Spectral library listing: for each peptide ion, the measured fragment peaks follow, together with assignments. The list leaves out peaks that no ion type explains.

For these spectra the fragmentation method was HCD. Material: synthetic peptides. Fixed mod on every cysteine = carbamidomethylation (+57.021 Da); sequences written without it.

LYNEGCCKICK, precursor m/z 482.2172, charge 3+
129.102	3	y_1-H2O
130.086	2	y_1-NH3
133.043	1	immonium C(cam)
136.076	32	immonium Y
147.113	5	y_1
216.098	5	internal NE-CO
226.082	2	internal NE-H2O
244.093	6	internal NE
249.160	49	a_2
277.155	10	b_2
278.114	4	internal YN
289.133	2	y_2-H2O
301.116	1	internal NEG
307.143	11	y_2
391.196	1	b_3
407.156	2	internal YNE
420.228	4	y_3
434.696	1	y_6++
444.521	1	y_10+++
463.206	15	y_7++
476.540	1	p-NH3+++
518.723	9	y_8-H2O++
527.728	14	y_8++
548.323	2	y_4
575.745	1	y_9-H2O++
576.237	15	y_9-NH3++
584.749	100	y_9++
657.278	2	y_10-H2O++
657.768	8	y_10-NH3++
666.281	59	y_10++
708.353	3	y_5
868.385	2	y_6
925.405	12	y_7
1025.421	1	b_8
1054.449	3	y_8
Certainty: near certain, 99%

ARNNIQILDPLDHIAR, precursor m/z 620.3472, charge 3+
110.072	15	immonium H
175.119	26	y_1
183.149	21	internal PL-CO
199.181	7	internal IL-CO
211.119	7	b_2-NH3
211.144	6	internal PL
223.156	6	internal HI-CO
227.176	4	internal IL
229.120	5	internal LD
242.150	5	internal IQ
246.156	12	y_2
248.653	9	y_4++
251.151	10	internal HI
253.093	9	internal DH
285.162	10	b_5++
306.167	4	y_5++
326.171	10	internal LDP
340.678	7	b_6-NH3++
349.191	7	b_6++
362.708	4	y_6++
366.178	11	internal LDH
411.236	21	y_7++
428.237	5	a_4
439.205	8	b_4-NH3
456.231	59	b_4
463.230	14	internal PLDH
479.272	10	y_4-NH3
496.299	93	y_4
541.322	29	a_5
552.291	7	b_5-NH3
569.316	43	b_5
576.316	9	internal PLDHI
594.300	4	y_5-NH3
611.327	40	y_5
647.351	5	internal PLDHIA
669.380	18	a_6
680.351	5	b_6-NH3
697.374	78	b_6
724.411	21	y_6
782.464	37	a_7
803.456	6	y_7-H2O
804.440	10	y_7-NH3
810.460	25	b_7
821.464	100	y_7
936.491	16	y_8
1038.570	24	b_9
1049.572	7	y_9
Certainty: near certain, 99%